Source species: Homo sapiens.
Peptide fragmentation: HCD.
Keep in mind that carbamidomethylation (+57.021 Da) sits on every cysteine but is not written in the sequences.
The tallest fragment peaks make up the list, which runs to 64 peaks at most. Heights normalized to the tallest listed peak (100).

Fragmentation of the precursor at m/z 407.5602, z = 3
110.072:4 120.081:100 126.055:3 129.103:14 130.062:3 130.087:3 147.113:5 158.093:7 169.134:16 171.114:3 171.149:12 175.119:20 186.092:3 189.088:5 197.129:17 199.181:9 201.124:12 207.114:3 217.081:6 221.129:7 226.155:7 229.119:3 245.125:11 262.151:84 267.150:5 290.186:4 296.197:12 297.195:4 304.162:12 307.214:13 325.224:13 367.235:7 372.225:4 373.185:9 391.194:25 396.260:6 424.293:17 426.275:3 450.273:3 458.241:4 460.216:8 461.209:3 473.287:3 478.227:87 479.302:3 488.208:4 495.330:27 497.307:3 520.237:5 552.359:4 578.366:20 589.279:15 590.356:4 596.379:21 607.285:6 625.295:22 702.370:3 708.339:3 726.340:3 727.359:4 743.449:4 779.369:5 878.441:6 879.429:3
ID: KPVVATFSESR (99%)
Theoretical neutral mass: 1219.6561 Da; Bond coverage: 9 of 10; From protein: SIGLEC family-like protein 1 (SIGLECL1, Q8N7X8); Taxon: Homo sapiens; Neutral mass: 1219.659 Da
Annotation: 120.08: imm. F; 158.09: y1-17; 169.13: internal-PV-28; 171.11: internal-VA; 175.12: y1; 189.09: internal-SE-28; 197.13: internal-PV; 217.08: internal-SE; 226.16: b2; 245.13: y2-17; 262.15: y2; 296.20: internal-PVV; 307.21: b3-18; 325.22: b3; 367.24: internal-PVVA; 372.23: b7^2; 373.19: y3-18; 391.19: y3; 424.29: b4; 460.22: y4-18; 478.23: y4; 495.33: b5; 578.37: b6-18; 596.38: b6; 607.29: y5-18; 625.30: y5; 708.34: y6-18; 726.34: y6; 743.45: b7; 779.37: y7-18; 878.44: y8-18; 879.43: y8-17